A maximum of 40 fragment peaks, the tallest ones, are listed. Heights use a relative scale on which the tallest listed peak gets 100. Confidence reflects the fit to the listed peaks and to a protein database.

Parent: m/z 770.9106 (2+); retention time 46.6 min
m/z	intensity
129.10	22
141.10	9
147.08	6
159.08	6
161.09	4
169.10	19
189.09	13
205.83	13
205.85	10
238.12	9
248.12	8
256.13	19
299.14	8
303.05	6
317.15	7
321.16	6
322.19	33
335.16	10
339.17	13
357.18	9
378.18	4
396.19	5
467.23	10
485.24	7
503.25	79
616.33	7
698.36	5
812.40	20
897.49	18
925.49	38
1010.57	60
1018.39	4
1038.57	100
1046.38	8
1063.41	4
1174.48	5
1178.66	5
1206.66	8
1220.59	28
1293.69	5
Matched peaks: b10 = 1038.57, y6 = 503.25, a10 = 1010.57, b9 = 925.49, b8 = 812.40, internal-PA = 169.10, internal-PAS = 256.13, a9 = 897.49, internal-ST = 189.09, y4 = 335.16, internal-PAS-H2O = 238.12, internal-PAST = 357.18, internal-PA-CO = 141.10, b12 = 1206.66, y3 = 248.12, y6-H2O = 485.24, y4-H2O = 317.15, y7 = 616.33, internal-AS = 159.08, y2 = 147.08, b13 = 1293.69, a12 = 1178.66, b7 = 698.36, internal-ST-CO = 161.09
Assignment: DGRGALQNIIPASTGA [high, 90%]
Formula: C64H109N21O23; Calculated monoisotopic mass: 1539.8005 Da; Cleavages seen: 7 of 15; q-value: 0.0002; Protein: Glyceraldehyde-3-phosphate dehydrogenase (GAPDH, P04406); Location: 198-213; Species: Homo sapiens; Observed mass: 1539.807 Da; Termini: one end was not made by the enzyme; Residues the ladder does not order: D1-Q7, P11-A12, G15-A16

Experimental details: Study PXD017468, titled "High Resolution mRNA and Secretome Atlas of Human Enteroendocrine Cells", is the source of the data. organism=Homo sapiens. Experimental condition: material: organoid conditioned medium; treatment: forskolin; dose: 10 µM; time: 24 h secretion after 5 days differentiation; extract: 10 kDa filtrate, endogenous peptides. Digest: trypsin. Instrument and fragmentation method: Q Exactive HF, HCD.